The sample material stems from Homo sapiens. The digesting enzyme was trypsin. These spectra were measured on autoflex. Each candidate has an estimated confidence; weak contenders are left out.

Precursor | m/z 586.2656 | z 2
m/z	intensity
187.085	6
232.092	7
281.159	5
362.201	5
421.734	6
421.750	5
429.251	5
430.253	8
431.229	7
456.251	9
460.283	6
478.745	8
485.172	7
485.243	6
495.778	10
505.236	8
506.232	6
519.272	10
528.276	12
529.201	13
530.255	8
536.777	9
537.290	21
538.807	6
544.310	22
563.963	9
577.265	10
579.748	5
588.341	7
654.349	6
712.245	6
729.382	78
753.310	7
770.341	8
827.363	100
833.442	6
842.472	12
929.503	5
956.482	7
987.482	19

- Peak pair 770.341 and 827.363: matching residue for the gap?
  Gap of 57.022 observed, consistent with residue mass 57.021 for glycine (G).

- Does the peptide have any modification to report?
  Yes, this peptide carries phosphorylation on S8.

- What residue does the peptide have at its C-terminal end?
  Lysine, K.

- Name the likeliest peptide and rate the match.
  {"GSSLGQIS[Phospho]GASK": 0.90, "GSSLGQISGAS[Phospho]K": 0.10}

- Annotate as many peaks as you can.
  b(3) 232.092
y(4) 362.201
y(10)-H2O++ 505.236
y(5) 529.201
b(6) 530.255
y(6)-H3PO4 544.310
precursor-H2O++ 577.265
y(8)-H3PO4 729.382
y(7)-NH3 753.310
y(7) 770.341
y(8) 827.363
y(9)-H3PO4 842.472
y(10)-H3PO4 929.503

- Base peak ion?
  It is y(8) at m/z 827.363: the last 8 residues (GQISGASK), charge 1+.

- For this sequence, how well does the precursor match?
  m/z calculated: 586.2714. Resulting error: -9.8 ppm.

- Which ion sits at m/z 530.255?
  Peak at m/z 530.255, assigned b(6): the first 6 residues (GSSLGQ), charge 1+.